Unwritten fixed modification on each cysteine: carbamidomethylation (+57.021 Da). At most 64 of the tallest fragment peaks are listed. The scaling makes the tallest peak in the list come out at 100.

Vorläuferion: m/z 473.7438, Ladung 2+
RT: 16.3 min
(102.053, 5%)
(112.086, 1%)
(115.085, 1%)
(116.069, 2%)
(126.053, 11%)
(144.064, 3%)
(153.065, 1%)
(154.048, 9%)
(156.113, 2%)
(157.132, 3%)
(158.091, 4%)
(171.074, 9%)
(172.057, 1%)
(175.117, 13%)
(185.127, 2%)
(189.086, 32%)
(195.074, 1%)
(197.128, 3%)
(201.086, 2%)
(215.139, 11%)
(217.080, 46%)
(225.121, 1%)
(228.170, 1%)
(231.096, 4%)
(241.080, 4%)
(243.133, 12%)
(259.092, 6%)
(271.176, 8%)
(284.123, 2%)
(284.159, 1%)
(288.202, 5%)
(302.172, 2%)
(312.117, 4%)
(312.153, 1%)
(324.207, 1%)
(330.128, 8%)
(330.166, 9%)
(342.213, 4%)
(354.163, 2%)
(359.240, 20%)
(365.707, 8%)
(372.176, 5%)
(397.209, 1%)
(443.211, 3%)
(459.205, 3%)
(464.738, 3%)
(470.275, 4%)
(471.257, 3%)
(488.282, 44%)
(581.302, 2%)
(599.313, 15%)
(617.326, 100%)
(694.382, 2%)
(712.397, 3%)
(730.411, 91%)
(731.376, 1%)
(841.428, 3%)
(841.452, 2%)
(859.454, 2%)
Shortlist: {"SEIEEALR": "99%"}
Mods: none; Theoretical neutral mass: 945.4767 Da; Share of listed intensity explained: 89%; Order not fixed by the main ion series: none
Identified fragments:
102.053: E immonium
112.086: R-NH3 immonium
157.132: int. AL-CO
158.091: y1-NH3
175.117: y1
185.127: int. AL
189.086: a2
201.086: int. EA
215.139: int. EI-CO
217.080: b2
225.121: int. EI-H2O
231.096: int. EE-CO
241.080: int. EE-H2O
243.133: int. EI
259.092: int. EE
271.176: y2-NH3
288.202: y2
302.172: a3
312.117: int. EEA-H2O
312.153: b3-H2O
330.128: int. EEA
330.166: b3
342.213: y3-NH3
354.163: int. EIE-H2O
359.240: y3
365.707: y6++
372.176: int. EIE
443.211: int. IEEA
459.205: b4
464.738: precursor-H2O++
470.275: y4-H2O
471.257: y4-NH3
488.282: y4
599.313: y5-H2O
617.326: y5
712.397: y6-H2O
730.411: y6
841.452: y7-H2O
859.454: y7

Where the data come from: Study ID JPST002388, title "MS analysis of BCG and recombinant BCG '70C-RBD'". Conditions of this sample: organism: Mycobacterium bovis BCG; medium: Sauton medium; extract: SDS-PAGE gel band, in-gel trypsin digest. The protease used was trypsin. The instrument in this experiment was TripleTOF 5600.